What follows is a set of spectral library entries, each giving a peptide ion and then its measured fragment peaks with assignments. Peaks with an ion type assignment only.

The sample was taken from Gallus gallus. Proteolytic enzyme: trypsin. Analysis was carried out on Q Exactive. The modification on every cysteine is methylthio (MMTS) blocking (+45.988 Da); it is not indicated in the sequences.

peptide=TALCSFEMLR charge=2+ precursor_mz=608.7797
102.054 | 93 = immonium E
104.053 | 75 = immonium M
120.081 | 999 = immonium F
145.097 | 611 = a2
286.178 | 62 = b3
288.203 | 72 = y2
419.247 | 61 = y3
548.292 | 73 = y4
695.356 | 131 = y5
782.387 | 439 = y6
931.382 | 701 = y7
1044.469 | 380 = y8
Match probability: 0.99

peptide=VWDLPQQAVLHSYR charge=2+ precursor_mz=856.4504
101.071 | 54 = immonium Q
110.072 | 95 = immonium H
175.116 | 147 = y1
226.119 | 122 = internal PQ
286.156 | 160 = b2
302.113 | 144 = internal WD
401.183 | 602 = b3
425.216 | 121 = y3
562.281 | 119 = y4
599.820 | 390 = y10²⁺
656.359 | 79 = y11²⁺
675.357 | 130 = y5
774.426 | 95 = y6
845.464 | 141 = y7
973.523 | 137 = y8
1101.577 | 104 = y9
1181.597 | 63 = y10-NH3
1198.634 | 999 = y10
1311.712 | 78 = y11
1426.735 | 170 = y12
Match probability: 0.99

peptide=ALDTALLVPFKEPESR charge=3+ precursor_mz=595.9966
120.081 | 400 = immonium F
157.134 | 728 = a2
175.118 | 99 = y1
197.127 | 66 = internal VP
229.118 | 63 = internal LD
262.151 | 107 = y2
270.109 | 119 = internal DTA-H2O
286.176 | 99 = internal TAL
288.119 | 161 = internal DTA
300.155 | 69 = b3
383.192 | 60 = b4-H2O
401.204 | 192 = b4
488.246 | 189 = y4
495.257 | 300 = y8²⁺
544.791 | 96 = y9²⁺
617.286 | 67 = y5
745.386 | 77 = y6
801.429 | 92 = y14²⁺
892.448 | 67 = y7
989.505 | 999 = y8
1088.574 | 153 = y9
1201.654 | 79 = y10
Match probability: 0.99

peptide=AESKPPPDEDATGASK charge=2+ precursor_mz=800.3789
129.102 | 589 = y1-H2O
173.092 | 51 = a2
201.087 | 95 = b2
216.134 | 715 = y2-H2O
234.145 | 48 = y2
288.118 | 43 = b3
398.202 | 44 = b4-H2O
463.251 | 41 = y5
495.721 | 46 = y10²⁺
513.265 | 71 = b5
534.292 | 45 = y6
544.250 | 224 = y11²⁺
592.776 | 393 = y12²⁺
778.353 | 64 = y8
990.430 | 146 = y10
1087.492 | 372 = y11
1184.545 | 999 = y12
Match probability: 0.99